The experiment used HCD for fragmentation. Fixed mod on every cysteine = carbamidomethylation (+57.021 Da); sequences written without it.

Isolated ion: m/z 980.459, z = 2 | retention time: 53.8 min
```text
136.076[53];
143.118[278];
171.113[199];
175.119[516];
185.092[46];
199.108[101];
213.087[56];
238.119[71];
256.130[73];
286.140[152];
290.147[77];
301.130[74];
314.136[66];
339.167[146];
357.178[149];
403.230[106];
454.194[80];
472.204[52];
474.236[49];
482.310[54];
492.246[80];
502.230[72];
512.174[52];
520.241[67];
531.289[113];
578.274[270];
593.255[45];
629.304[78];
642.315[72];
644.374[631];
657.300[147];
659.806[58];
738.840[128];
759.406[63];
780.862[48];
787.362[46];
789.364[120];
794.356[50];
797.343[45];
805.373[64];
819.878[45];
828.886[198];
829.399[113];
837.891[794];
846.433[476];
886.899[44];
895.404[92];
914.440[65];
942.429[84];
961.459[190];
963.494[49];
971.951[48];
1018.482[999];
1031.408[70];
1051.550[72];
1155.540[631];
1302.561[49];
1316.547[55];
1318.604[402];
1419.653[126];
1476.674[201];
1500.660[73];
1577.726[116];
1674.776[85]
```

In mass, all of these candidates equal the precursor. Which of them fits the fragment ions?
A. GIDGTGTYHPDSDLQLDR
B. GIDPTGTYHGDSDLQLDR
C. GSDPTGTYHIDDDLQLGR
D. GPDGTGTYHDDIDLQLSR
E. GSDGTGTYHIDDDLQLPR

B = GIDPTGTYHGDSDLQLDR.

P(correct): 99%
Peak assignments:
m/z 1018.482: y9
m/z 837.891: y15^2
m/z 1155.540: y10
m/z 644.374: y5
m/z 175.119: y1
m/z 846.433: y7
m/z 1318.604: y11
m/z 143.118: a2
m/z 578.274: y10^2
m/z 1476.674: y13
m/z 171.113: b2
m/z 828.886: y15-18^2
m/z 961.459: y8
m/z 286.140: b3
m/z 357.178: internal-DLQ
m/z 657.300: internal-PTGTYH
m/z 738.840: y13^2
m/z 1419.653: y12
m/z 789.364: y14^2
m/z 1577.726: y14
m/z 829.399: y7-17
m/z 531.289: y4
m/z 403.230: y3
m/z 199.108: internal-PT
m/z 895.404: y16^2
m/z 1674.776: y15
m/z 942.429: b9
m/z 290.147: y2
m/z 301.130: internal-YH
m/z 256.130: internal-PTG
m/z 642.315: b7
m/z 238.119: internal-PTG-18
m/z 520.241: internal-PTGTY
m/z 314.136: internal-DPT
m/z 914.440: a9
m/z 805.373: b8
m/z 759.406: y6
m/z 659.806: y11^2
m/z 213.087: internal-DP
m/z 1316.547: b13
m/z 136.076: immonium Y
m/z 971.951: p-17^2
m/z 185.092: internal-DP-28
m/z 787.362: b8-18
m/z 886.899: y16-17^2